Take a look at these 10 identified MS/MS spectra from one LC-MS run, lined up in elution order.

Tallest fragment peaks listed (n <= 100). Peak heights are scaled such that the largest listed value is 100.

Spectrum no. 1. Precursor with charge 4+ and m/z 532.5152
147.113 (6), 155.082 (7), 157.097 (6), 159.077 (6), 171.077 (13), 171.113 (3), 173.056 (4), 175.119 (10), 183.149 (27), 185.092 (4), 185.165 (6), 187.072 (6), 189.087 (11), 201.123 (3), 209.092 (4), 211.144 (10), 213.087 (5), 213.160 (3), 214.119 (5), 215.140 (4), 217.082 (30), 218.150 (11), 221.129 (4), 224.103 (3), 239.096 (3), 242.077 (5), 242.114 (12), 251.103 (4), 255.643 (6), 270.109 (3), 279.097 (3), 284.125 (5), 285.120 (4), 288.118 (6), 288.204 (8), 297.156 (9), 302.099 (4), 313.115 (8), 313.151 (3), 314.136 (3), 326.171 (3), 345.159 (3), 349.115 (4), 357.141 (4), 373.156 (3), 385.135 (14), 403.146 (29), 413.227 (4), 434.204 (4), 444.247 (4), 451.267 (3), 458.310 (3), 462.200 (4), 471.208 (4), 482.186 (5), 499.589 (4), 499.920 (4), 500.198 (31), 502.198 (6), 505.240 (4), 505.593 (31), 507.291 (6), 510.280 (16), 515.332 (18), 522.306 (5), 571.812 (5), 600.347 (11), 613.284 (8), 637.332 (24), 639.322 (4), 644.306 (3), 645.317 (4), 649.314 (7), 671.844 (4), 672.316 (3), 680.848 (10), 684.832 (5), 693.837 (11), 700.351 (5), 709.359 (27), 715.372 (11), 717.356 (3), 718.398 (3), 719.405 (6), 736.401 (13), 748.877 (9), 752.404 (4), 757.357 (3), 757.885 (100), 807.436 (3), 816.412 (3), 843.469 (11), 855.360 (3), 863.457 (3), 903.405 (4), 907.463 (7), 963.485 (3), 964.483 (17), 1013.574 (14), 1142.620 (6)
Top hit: TDADPLPGSMEGLKDRPEAK - firm, 99%
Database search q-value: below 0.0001
Organism: Paracoccus denitrificans
Identified fragments: 147.113 is y1 +K, 218.150 is y2 +A, 444.247 is y4 +PE, 600.347 is y5 +R, 715.372 is y6 +D, 843.469 is y7 +K, 1013.574 is y9 +GL, 507.291 is y9++, 1142.620 is y10 +E, 571.812 is y10++, 637.332 is y11++ +M, 680.848 is y12++ +S, 709.359 is y13++ +G, 757.885 is y14++ +P, 505.593 is y14+++, 217.082 is b2 +TD, 288.118 is b3 +A, 403.146 is b4 +D, 500.198 is b5 +P, 613.284 is b6 +L, 201.123 is y2-NH3, 671.844 is y12-H2O++, 700.351 is y13-H2O++, 748.877 is y14-H2O++, 270.109 is b3-H2O, 385.135 is b4-H2O, 482.186 is b5-H2O, 189.087 is a2, 155.082 is internal-PG, 159.077 is internal-DA-CO, 171.113 is internal-GL, 183.149 is internal-PL-CO, 185.092 is internal-DP-CO, 187.072 is internal-DA, 211.144 is internal-PL, 213.087 is internal-DP, 224.103 is internal-PGS-H2O, 242.114 is internal-PGS, 284.125 is internal-ADP, 302.099 is internal-DAD, 326.171 is internal-DPL, 373.156 is internal-PGSM, 502.198 is internal-PGSME

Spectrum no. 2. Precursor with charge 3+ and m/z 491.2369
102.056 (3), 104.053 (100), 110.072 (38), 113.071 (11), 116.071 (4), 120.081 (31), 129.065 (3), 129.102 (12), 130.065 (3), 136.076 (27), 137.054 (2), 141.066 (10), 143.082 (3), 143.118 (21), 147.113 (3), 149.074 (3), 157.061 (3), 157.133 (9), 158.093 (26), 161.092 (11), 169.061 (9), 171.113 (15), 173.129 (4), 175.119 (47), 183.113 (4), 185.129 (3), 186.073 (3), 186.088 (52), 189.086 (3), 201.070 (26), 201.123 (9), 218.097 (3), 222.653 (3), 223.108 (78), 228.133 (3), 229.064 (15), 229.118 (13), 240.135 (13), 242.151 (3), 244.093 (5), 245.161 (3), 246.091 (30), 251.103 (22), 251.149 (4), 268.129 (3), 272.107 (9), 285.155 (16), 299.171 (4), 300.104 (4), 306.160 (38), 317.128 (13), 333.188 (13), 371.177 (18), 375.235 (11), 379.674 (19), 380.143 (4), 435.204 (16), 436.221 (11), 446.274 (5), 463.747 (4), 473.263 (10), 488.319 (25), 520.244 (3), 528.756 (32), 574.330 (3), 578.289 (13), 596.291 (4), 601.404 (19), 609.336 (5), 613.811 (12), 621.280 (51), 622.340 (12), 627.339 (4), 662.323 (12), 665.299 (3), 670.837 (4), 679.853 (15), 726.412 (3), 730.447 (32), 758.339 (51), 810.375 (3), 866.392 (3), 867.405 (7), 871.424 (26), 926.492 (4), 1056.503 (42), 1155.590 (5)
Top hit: MNAVGQLHWEMR - firm, 99%
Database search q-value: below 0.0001
Organism: Paracoccus denitrificans
Identified fragments: 175.119 is y1 +R, 306.160 is y2 +M, 435.204 is y3 +E, 621.280 is y4 +W, 758.339 is y5 +H, 379.674 is y5++, 871.424 is y6 +L, 436.221 is y6++, 1056.503 is y8 +GQ, 528.756 is y8++, 1155.590 is y9 +V, 578.289 is y9++, 613.811 is y10++ +A, 670.837 is y11++ +N, 246.091 is b2 +MN, 317.128 is b3 +A, 158.093 is y1-NH3, 520.244 is y8-NH3++, 662.323 is y11-NH3++, 229.064 is b2-NH3, 300.104 is b3-NH3, 218.097 is a2, 143.118 is internal-AV-CO, 171.113 is internal-AV, 186.088 is internal-NA, 228.133 is internal-AVG, 242.151 is internal-QL, 251.149 is internal-LH, 285.155 is internal-NAV, 299.171 is internal-GQL, 102.056 is immonium E, 104.053 is immonium M, 110.072 is immonium H

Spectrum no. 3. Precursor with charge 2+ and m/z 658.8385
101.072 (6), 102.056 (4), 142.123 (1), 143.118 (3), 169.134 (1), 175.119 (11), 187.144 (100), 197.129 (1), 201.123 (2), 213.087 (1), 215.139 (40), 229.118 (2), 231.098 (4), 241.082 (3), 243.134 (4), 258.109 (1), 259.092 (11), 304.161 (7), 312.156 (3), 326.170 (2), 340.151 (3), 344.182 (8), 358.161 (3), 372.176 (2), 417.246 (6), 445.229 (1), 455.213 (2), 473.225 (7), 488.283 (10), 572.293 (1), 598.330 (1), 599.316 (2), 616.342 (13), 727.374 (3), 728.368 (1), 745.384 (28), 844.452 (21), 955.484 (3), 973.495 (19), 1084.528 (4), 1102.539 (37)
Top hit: TLEEVEQALER - firm, 99%
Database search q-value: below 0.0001
Organism: Paracoccus denitrificans
Identified fragments: 175.119 is y1 +R, 304.161 is y2 +E, 417.246 is y3 +L, 488.283 is y4 +A, 616.342 is y5 +Q, 745.384 is y6 +E, 844.452 is y7 +V, 973.495 is y8 +E, 1102.539 is y9 +E, 215.139 is b2 +TL, 344.182 is b3 +E, 473.225 is b4 +E, 572.293 is b5 +V, 598.330 is y5-H2O, 599.316 is y5-NH3, 727.374 is y6-H2O, 955.484 is y8-H2O, 1084.528 is y9-H2O, 197.129 is b2-H2O, 326.170 is b3-H2O, 455.213 is b4-H2O, 187.144 is a2, 445.229 is a4, 201.123 is internal-EV-CO, 229.118 is internal-EV, 231.098 is internal-EE-CO, 241.082 is internal-EE-H2O, 243.134 is internal-LE, 258.109 is internal-EQ, 259.092 is internal-EE, 340.151 is internal-EEV-H2O, 358.161 is internal-EEV, 372.176 is internal-LEE, 101.072 is immonium Q, 102.056 is immonium E

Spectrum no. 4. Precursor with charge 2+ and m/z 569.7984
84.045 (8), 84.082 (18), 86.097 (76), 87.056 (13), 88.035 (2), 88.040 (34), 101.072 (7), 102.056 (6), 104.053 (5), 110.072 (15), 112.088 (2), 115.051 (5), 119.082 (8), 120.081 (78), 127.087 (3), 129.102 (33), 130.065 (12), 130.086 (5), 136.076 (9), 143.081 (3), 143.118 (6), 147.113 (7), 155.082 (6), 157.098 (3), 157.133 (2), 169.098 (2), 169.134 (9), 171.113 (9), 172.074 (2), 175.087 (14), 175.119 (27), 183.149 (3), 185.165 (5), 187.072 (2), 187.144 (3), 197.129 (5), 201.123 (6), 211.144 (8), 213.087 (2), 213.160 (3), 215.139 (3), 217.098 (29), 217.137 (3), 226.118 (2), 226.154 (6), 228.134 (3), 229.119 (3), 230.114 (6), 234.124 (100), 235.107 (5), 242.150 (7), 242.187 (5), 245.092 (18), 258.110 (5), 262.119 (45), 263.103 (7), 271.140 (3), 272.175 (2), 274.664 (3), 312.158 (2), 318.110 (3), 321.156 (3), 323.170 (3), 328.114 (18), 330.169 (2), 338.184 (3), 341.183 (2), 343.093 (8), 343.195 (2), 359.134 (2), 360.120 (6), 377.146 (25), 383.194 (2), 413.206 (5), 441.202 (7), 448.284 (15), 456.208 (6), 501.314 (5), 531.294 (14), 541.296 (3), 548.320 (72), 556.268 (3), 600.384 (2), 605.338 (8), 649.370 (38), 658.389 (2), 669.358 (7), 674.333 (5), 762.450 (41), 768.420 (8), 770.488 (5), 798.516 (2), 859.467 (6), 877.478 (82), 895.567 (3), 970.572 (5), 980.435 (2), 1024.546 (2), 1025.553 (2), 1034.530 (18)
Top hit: NFDLTPLYR - firm, 99%
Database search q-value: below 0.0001
Organism: Paracoccus denitrificans
Identified fragments: 175.119 is y1 +R, 338.184 is y2 +Y, 548.320 is y4 +PL, 274.664 is y4++, 649.370 is y5 +T, 762.450 is y6 +L, 877.478 is y7 +D, 1024.546 is y8 +F, 262.119 is b2 +NF, 377.146 is b3 +D, 321.156 is y2-NH3, 531.294 is y4-NH3, 859.467 is y7-H2O, 245.092 is b2-NH3, 359.134 is b3-H2O, 360.120 is b3-NH3, 87.056 is a1, 234.124 is a2, 183.149 is internal-PL-CO, 187.144 is internal-LT-CO, 197.129 is internal-LT-H2O, 201.123 is internal-DL-CO, 211.144 is internal-PL, 215.139 is internal-LT, 229.119 is internal-DL, 235.107 is internal-FD-CO, 263.103 is internal-FD, 312.158 is internal-DLT-H2O, 330.169 is internal-DLT, 86.097 is immonium L/I, 88.040 is immonium D, 112.088 is immonium R-NH3, 120.081 is immonium F, 136.076 is immonium Y, 1025.553 is y8 M+1

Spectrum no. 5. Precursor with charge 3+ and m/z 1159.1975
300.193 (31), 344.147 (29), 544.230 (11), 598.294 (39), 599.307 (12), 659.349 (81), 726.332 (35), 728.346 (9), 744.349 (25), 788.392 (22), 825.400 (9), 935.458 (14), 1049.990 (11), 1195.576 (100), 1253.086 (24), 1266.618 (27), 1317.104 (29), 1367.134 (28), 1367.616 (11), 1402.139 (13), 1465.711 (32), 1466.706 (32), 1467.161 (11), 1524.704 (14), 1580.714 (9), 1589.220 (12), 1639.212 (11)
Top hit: TVVEDEAVENYQAQFTADQAAPYFEPSKDGR - good, 90%
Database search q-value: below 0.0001
Organism: Paracoccus denitrificans
Identified fragments: 659.349 is y6, 788.392 is y7 +E, 935.458 is y8 +F, 1195.576 is y10 +PY, 598.294 is y10++, 1266.618 is y11 +A, 1465.711 is y13 +QA, 1049.990 is y19++, 1317.104 is y23++, 300.193 is b3 +TVV, 744.349 is b7, 726.332 is b7-H2O, 825.400 is b8-H2O, 344.147 is internal-VED, 1466.706 is y13 M+1

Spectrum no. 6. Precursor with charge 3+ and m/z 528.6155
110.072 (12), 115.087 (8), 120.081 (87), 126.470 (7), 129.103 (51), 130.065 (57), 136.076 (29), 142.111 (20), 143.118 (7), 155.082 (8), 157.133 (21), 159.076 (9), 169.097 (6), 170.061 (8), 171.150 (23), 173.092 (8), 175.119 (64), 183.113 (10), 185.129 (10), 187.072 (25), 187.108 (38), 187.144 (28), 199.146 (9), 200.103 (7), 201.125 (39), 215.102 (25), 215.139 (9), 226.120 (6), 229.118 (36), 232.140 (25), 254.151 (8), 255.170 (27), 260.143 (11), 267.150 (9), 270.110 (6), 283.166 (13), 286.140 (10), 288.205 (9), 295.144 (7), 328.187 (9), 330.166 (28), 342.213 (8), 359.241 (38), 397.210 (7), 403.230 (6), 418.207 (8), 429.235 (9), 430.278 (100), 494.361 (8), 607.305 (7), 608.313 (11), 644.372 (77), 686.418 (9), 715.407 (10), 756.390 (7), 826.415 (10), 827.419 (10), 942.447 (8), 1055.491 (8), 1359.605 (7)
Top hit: MKFFVDTADVAAIR - firm, 99%
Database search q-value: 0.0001
Organism: Paracoccus denitrificans
Identified fragments: 175.119 is y1 +R, 288.205 is y2 +I, 359.241 is y3 +A, 430.278 is y4 +A, 644.372 is y6 +DV, 715.407 is y7 +A, 260.143 is b2 +MK, 1055.491 is b9, 342.213 is y3-NH3, 286.140 is internal-ADV, 120.081 is immonium F

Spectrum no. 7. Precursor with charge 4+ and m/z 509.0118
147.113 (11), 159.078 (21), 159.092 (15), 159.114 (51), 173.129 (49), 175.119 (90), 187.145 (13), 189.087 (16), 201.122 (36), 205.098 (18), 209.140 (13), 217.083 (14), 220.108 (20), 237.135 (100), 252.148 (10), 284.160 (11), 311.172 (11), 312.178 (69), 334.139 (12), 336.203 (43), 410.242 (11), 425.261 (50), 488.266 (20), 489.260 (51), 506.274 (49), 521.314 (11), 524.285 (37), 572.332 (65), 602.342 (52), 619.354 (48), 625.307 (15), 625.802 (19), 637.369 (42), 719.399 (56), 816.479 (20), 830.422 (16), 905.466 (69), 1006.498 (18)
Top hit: VHVTSIFGADTGEFFIHR - firm, 99%
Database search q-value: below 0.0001
Organism: Paracoccus denitrificans
Identified fragments: 175.119 is y1 +R, 312.178 is y2 +H, 425.261 is y3 +I, 572.332 is y4 +F, 719.399 is y5 +F, 905.466 is y7 +GE, 625.307 is y11++, 237.135 is b2 +VH, 336.203 is b3 +V, 524.285 is b5 +TS, 637.369 is b6 +I, 506.274 is b5-H2O, 619.354 is b6-H2O, 209.140 is a2, 159.078 is internal-TG, 173.129 is internal-VT-CO, 189.087 is internal-TS, 201.122 is internal-VT, 205.098 is internal-FG, 217.083 is internal-DT, 334.139 is internal-GEF

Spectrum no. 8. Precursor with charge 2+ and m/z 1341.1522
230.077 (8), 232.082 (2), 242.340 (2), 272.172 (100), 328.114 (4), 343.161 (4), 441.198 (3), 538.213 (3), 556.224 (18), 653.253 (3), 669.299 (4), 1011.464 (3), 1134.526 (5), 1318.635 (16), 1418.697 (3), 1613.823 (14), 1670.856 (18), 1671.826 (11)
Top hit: NDLPDDLDLGPVVAIDTETMGLDPR - good, 90%
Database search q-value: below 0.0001
Organism: Paracoccus denitrificans
Identified fragments: 272.172 is y2 +PR, 1318.635 is y12, 1613.823 is y15 +PVV, 1670.856 is y16 +G, 230.077 is b2 +ND, 343.161 is b3 +L, 1011.464 is b9, 538.213 is b5-NH3, 328.114 is internal-PDD, 441.198 is internal-DLPD, 556.224 is internal-PDDLD

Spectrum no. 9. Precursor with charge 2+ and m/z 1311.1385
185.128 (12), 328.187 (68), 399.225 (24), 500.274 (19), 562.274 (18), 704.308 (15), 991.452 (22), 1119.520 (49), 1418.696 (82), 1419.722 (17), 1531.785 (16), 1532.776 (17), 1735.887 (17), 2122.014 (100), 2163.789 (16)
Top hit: DVLATPEC(+57.02)GFISIVQEQTANWSR - good, 90%
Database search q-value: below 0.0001
Organism: Paracoccus denitrificans
Identified fragments: 562.274 is y4, 991.452 is y8, 1119.520 is y9 +Q, 1418.696 is y12 +SIV, 1531.785 is y13 +I, 1735.887 is y15 +GF, 2122.014 is y18 +PEC(+57.02), 328.187 is b3 +DVL, 399.225 is b4 +A, 500.274 is b5 +T, 185.128 is internal-LA, 704.308 is internal-PEC(+57.02)GFI, 1532.776 is y13 M+1

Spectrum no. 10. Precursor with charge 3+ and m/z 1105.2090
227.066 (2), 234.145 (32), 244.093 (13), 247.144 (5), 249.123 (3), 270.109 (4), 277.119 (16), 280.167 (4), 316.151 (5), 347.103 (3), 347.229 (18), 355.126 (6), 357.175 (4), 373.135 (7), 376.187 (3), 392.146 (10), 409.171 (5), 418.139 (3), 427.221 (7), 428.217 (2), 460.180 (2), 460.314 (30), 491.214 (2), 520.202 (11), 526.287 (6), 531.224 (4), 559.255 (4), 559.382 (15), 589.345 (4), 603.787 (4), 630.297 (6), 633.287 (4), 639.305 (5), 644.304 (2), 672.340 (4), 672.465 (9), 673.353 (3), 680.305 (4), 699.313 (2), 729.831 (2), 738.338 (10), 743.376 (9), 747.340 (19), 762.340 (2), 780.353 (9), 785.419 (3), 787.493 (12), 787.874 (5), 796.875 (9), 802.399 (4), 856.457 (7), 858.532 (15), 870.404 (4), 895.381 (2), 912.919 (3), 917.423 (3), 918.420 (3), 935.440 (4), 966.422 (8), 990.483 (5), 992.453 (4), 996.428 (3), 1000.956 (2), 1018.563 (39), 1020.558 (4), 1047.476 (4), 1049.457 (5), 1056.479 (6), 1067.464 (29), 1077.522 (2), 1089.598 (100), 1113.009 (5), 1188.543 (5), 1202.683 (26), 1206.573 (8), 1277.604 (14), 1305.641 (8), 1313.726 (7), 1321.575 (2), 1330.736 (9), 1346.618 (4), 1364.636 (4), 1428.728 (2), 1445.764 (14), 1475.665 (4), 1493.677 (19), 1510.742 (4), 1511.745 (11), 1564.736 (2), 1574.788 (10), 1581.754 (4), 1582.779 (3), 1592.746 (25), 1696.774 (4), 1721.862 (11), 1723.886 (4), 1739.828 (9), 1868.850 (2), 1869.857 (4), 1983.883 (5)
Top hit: ATDPSLDHETPLSEVFEDQIAC(+57.02)ADIVLLSK - firm, 99%
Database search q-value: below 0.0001
Organism: Paracoccus denitrificans
Identified fragments: 234.145 is y2 +SK, 347.229 is y3 +L, 460.314 is y4 +L, 559.382 is y5 +V, 672.465 is y6 +I, 787.493 is y7 +D, 858.532 is y8 +A, 1018.563 is y9 +C(+57.02), 1089.598 is y10 +A, 1202.683 is y11 +I, 1330.736 is y12 +Q, 1445.764 is y13 +D, 1721.862 is y15 +FE, 966.422 is b9, 1067.464 is b10 +T, 1277.604 is b12 +PL, 639.305 is b12++, 1364.636 is b13 +S, 1493.677 is b14 +E, 747.340 is b14++, 1592.746 is b15 +V, 796.875 is b15++, 1739.828 is b16 +F, 870.404 is b16++, 1868.850 is b17 +E, 1983.883 is b18 +D, 992.453 is b18++, 1056.479 is b19++ +Q, 1113.009 is b20++ +I, 1321.575 is b24++, 1313.726 is y12-NH3, 1428.728 is y13-NH3, 270.109 is b3-H2O, 1049.457 is b10-H2O, 630.297 is b12-H2O++, 1346.618 is b13-H2O, 1475.665 is b14-H2O, 738.338 is b14-H2O++, 787.874 is b15-H2O++, 1047.476 is b19-H2O++, 244.093 is internal-DQ, 247.144 is internal-VF, 249.123 is internal-FE-CO, 277.119 is internal-FE, 316.151 is internal-SLD, 347.103 is internal-C(+57.02)AD, 355.126 is internal-EDQ-H2O, 357.175 is internal-DQI, 373.135 is internal-EDQ, 376.187 is internal-EVF, 392.146 is internal-FED, 418.139 is internal-AC(+57.02)AD, 427.221 is internal-PLSE, 428.217 is internal-DQIA, 491.214 is internal-VFED, 520.202 is internal-FEDQ, 526.287 is internal-PLSEV, 673.353 is internal-PLSEVF, 1869.857 is b17 M+1

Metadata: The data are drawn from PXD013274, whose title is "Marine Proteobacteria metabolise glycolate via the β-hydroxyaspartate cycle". Sample from Paracoccus denitrificans PD1222. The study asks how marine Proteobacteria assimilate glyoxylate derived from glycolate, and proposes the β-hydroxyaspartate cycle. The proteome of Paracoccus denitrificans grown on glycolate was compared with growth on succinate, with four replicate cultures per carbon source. Sample details: strain: PD1222; material: cells; time: mid-exponential phase; extract: SDS lysate, tryptic peptides (SP3). Enzymatic digestion was performed using trypsin. Instrument | Q Exactive.